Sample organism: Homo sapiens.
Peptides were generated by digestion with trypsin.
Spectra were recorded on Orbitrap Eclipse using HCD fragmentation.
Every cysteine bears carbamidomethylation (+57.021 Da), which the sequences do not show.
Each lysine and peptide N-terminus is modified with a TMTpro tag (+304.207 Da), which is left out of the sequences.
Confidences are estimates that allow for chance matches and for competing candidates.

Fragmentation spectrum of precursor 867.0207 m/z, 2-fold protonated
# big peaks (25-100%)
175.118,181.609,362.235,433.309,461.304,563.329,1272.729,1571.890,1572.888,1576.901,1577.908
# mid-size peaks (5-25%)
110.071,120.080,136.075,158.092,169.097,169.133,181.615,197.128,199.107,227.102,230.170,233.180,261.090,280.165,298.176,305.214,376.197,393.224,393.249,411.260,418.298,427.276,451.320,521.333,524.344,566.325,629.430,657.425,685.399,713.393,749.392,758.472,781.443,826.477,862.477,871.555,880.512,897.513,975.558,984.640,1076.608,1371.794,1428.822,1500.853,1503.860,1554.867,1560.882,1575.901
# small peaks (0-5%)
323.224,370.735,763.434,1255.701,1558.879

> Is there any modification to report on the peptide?
No modification to report.

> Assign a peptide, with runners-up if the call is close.
GVPVTLIGEAVFAR
Probability: 99%

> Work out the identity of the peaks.
y1+ (175.118); y3+ (393.224); y5+ (563.329); y7+ (749.392); y8+ (862.477); y9+ (975.558); y10+ (1076.608); y12+ (1272.729); y13+ (1371.794); b1+ (362.235); b2+ (461.304); b4+ (657.425); b5+ (758.472); b6+ (871.555); b7+ (984.640); y1-NH3+ (158.092); y3-NH3+ (376.197); y12-NH3+ (1255.701); a2+ (433.309); a4+ (629.430); int. VP-CO (169.133); int. VP (197.128); int. PVT-H2O (280.165); int. PVT (298.176); int. PVTL (411.260); int. PVTLI (524.344); imm. F (120.080); cleaved tag (305.214)

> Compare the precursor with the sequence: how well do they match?
+3.5 ppm, based on a calculated m/z of 867.0177.